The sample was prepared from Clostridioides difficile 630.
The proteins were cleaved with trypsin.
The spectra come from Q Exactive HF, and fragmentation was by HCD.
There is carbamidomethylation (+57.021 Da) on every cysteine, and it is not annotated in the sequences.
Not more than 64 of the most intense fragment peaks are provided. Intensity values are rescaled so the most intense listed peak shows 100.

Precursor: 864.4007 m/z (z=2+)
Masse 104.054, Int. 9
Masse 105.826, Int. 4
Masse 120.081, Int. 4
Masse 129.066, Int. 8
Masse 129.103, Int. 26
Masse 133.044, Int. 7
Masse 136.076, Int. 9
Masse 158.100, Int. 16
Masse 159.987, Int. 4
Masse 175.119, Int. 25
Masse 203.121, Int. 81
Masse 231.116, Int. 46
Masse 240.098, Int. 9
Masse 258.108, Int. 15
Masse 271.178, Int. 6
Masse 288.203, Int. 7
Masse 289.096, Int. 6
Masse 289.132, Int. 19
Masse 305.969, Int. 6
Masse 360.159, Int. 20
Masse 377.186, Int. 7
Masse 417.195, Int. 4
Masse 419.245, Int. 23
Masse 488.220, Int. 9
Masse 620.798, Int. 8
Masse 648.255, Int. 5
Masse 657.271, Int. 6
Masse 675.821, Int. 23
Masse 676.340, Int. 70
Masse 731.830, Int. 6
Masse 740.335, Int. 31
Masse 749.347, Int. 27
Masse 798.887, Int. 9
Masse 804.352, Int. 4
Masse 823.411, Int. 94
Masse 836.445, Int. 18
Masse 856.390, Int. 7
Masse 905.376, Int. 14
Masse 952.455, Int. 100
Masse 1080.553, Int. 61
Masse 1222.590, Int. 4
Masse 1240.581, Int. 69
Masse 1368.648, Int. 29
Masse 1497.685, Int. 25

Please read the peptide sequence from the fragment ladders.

The neutral mass of the precursor (m/z 864.4007, 2+) is 1726.787 Da.

y ladder as read from the C-terminus, with water plus a proton (19.018) as the base:
y1 175.119: +156.101 = R
y2 288.203: +113.084 = L/I
y3 419.245: +131.042 = M
y ion 676.340: +257.095 = perhaps C(+57.02) + P, or E + Q (order unknown)
y ion 823.411: +147.071 = F
y ion 952.455: +129.044 = E
y ion 1080.553: +128.098 = K
y ion 1240.581: +160.028 = C(+57.02)
y ion 1368.648: +128.067 = Q
y ion 1497.685: +129.037 = E
What is left from the last y ion to MH+: 230.11 = perhaps E + T, or M + V (order unknown)

b ions, from the N-terminus, starting at a proton (1.007):
b2 231.116: +230.109 = perhaps E + T, or M + V (order unknown)
b3 360.159: +129.043 = E
b4 488.220: +128.061 = Q
b5 648.255: +160.035 = C(+57.02)
b7 905.376: +257.121 = perhaps A + W, or E + K, or E + Q (order unknown)

Sequence with mass gaps: [gap 230.109]EQCKEF[gap 257.095]MLR. Any L could be I.

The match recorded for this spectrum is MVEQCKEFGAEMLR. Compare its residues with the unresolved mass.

MV weighs 230.109, for the gap of 230.109.
GAE weighs 257.101, for the gap of 257.095.
Its calculated mass is 1726.784 Da, and the precursor gives 1726.787.

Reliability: very strong
Fragment ions:
M immonium: 104.054
F immonium: 120.081
internal-GA: 129.066
C(cam) immonium: 133.044
y1: 175.119
a2: 203.121
b2: 231.116
internal-EQ-H2O: 240.098
internal-EQ: 258.108
y2-NH3: 271.178
y2: 288.203
internal-QC: 289.096
internal-CK: 289.132
b3: 360.159
internal-QCK: 417.195
y3: 419.245
b4: 488.220
y10++: 620.798
b5: 648.255
y11-H2O++: 675.821
y6: 676.340
y12-H2O++: 740.335
y12++: 749.347
y13++: 798.887
y7: 823.411
b7: 905.376
y8: 952.455
y9: 1080.553
y10-H2O: 1222.590
y10: 1240.581
y11: 1368.648
y12: 1497.685